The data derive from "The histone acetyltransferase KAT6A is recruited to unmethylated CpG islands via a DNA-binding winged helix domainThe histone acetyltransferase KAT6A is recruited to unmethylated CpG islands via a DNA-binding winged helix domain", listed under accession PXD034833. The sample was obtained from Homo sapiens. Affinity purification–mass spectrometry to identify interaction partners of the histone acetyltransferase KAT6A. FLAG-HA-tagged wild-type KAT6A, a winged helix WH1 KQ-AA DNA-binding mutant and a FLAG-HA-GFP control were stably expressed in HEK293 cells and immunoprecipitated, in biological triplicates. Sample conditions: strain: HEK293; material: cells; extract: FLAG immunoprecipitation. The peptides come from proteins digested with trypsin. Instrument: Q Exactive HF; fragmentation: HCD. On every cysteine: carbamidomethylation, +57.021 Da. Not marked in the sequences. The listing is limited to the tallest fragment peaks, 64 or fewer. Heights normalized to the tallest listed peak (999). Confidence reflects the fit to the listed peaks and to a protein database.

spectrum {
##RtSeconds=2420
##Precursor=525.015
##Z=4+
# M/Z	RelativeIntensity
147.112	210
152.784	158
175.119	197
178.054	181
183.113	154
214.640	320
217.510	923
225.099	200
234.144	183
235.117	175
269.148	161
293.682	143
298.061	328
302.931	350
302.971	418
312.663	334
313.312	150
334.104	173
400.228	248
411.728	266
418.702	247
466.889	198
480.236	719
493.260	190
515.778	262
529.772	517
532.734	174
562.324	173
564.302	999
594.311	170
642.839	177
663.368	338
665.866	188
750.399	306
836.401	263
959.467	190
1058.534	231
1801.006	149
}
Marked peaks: 147.112 = y(1) +K, 234.144 = y(2) +S, 493.260 = y(5) +TSA, 564.302 = y(6) +A, 663.368 = y(7) +V, 750.399 = y(8) +S, 225.099 = b(2) +SH, 959.467 = b(10), 480.236 = b(10)++, 1058.534 = b(11) +V, 529.772 = b(11)++
Call: SHLVHGSSPGVMGTSVATSASK
Reliability: highly likely
Molecular formula: C87H145N27O31S; Intensity explained: 38%; Bond coverage: 9 of 21; Protein match: Nuclear pore complex protein Nup214 (NUP214, P35658); Location: 1038-1059; Protein's organism: Homo sapiens